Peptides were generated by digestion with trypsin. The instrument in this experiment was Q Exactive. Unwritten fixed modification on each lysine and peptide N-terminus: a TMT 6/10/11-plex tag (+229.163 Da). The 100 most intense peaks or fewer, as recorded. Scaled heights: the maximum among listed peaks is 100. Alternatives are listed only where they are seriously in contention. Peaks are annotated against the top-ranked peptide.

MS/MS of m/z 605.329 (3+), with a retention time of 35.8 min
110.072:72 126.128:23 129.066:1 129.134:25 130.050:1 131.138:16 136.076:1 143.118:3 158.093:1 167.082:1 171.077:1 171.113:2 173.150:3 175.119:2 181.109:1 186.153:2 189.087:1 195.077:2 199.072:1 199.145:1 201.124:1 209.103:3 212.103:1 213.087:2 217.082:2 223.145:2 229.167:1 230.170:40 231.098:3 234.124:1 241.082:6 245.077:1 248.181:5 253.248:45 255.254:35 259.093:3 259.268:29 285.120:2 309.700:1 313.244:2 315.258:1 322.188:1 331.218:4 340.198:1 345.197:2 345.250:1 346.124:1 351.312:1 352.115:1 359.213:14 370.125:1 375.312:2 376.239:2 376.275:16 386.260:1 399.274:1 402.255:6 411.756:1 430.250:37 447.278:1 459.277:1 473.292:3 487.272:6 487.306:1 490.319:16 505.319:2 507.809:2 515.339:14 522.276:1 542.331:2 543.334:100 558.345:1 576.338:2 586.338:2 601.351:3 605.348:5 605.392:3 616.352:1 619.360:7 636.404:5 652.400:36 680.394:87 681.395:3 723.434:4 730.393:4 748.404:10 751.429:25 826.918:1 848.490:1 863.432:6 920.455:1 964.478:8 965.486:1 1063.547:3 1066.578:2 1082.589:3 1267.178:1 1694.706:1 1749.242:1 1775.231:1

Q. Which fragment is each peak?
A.
376.275: y1
490.319: y2
619.360: y3
748.404: y4
863.432: y5
964.478: y6
1063.547: y7
359.213: b1
430.250: b2
543.334: b3
680.394: b4
751.429: b5
1066.578: b8
473.292: y2-17
601.351: y3-18
730.393: y4-18
331.218: a1
402.255: a2
515.339: a3
652.400: a4
723.434: a5
143.118: internal AV-28
171.113: internal AV
181.109: internal HA-28
189.087: internal TD-28
199.072: internal TD-18
201.124: internal VT
209.103: internal HA
217.082: internal TD
231.098: internal EE-28
241.082: internal EE-18
245.077: internal DE
259.093: internal EE
322.188: internal ALH
346.124: internal TDE
110.072: imm(H)
230.170: cleaved tag
126.128: reporter
129.134: reporter
131.138: reporter
681.395: b4 M+1
965.486: y6 M+1

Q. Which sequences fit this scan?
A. EALHAVTDEENK [99%]

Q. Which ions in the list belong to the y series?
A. y1, y2, y3, y4, y5, y6 and y7.

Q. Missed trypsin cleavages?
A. No.